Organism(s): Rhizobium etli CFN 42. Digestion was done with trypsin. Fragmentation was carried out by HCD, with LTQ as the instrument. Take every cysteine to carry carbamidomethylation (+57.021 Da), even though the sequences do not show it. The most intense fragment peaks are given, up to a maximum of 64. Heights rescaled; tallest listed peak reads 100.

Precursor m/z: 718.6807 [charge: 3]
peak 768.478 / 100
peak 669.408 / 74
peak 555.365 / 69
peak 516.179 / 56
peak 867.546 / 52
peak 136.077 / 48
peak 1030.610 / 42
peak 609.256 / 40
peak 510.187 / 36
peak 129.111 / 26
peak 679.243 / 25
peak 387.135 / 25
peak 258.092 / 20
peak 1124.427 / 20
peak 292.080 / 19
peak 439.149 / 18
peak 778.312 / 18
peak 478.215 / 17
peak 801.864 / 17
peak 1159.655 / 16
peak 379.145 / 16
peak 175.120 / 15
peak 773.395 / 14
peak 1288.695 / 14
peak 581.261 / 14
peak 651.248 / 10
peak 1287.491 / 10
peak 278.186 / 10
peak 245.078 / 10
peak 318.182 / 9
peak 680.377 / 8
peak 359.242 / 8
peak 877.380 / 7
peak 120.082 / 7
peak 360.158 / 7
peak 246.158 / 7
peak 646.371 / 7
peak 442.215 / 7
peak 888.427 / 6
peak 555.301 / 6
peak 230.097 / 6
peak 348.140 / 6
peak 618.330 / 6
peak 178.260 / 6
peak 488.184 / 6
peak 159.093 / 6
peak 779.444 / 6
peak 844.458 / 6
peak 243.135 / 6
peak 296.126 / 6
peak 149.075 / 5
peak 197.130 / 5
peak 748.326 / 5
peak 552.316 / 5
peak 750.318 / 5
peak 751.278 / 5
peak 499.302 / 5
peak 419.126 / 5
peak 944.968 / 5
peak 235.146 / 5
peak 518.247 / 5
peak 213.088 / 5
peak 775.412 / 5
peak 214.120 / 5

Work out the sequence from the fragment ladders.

Given a precursor m/z of 718.6807 and a charge of 3+, the neutral mass equals 2153.020 Da.

y ions, from the C-terminus, starting at water plus a proton (19.018):
y1 175.120: +156.102 = R
y2 246.158: +71.038 = A
y3 359.242: +113.084 = L/I
y5 555.365: +196.123 = maybe P + V; order not shown
y6 669.408: +114.043 = N
y7 768.478: +99.070 = V
y8 867.546: +99.068 = V
y9 1030.610: +163.064 = Y
y10 1159.655: +129.045 = E
y11 1288.695: +129.040 = E
Last y ion to whole peptide (MH+): 865.33 = a gap (residues unknown)

The b ladder begins at 1.007 (a proton) and is read from the N-terminus:
b2 292.080: +291.073 = maybe C(+57.02) + M; order not shown
b3 439.149: +147.069 = F
b4 510.187: +71.038 = A
b5 609.256: +99.069 = V
b(n) 1124.427: +515.171 = a gap (residues unknown)
b(n) 1287.491: +163.064 = Y

Between the cleavages of b 609.256 and y 1288.695, by the precursor mass: 257.08 = maybe C(+57.02) + P, or E + Q; order not shown

Sequence with mass gaps: (291.073 Da)FAV(257.08 Da)EEYVVN(196.123 Da)LAR. Any L could be I.

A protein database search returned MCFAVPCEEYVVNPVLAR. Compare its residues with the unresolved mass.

MC[+57.0215] accounts for the 291.073 gap (calc. 291.071).
PC[+57.0215] accounts for the 257.08 gap (calc. 257.083).
PV accounts for the 196.123 gap (calc. 196.121).
Peptide mass: 2153.011 Da (calculated).

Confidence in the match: confident
Marked peaks:
175.120,y1
246.158,y2
359.242,y3
555.365,y5
278.186,y5++
669.408,y6
768.478,y7
867.546,y8
1030.610,y9
1159.655,y10
1288.695,y11
773.395,y13++
292.080,b2
439.149,b3
510.187,b4
609.256,b5
1124.427,b9
1287.491,b10
581.261,a5
197.130,int VP
214.120,int VN
230.097,int PC-CO
258.092,int PC
318.182,int FAV
379.145,int CFA
387.135,int PCE
419.126,int CEE
478.215,int CFAV
516.179,int PCEE
679.243,int PCEEY
778.312,int PCEEYV
120.082,imm. F
136.077,imm. Y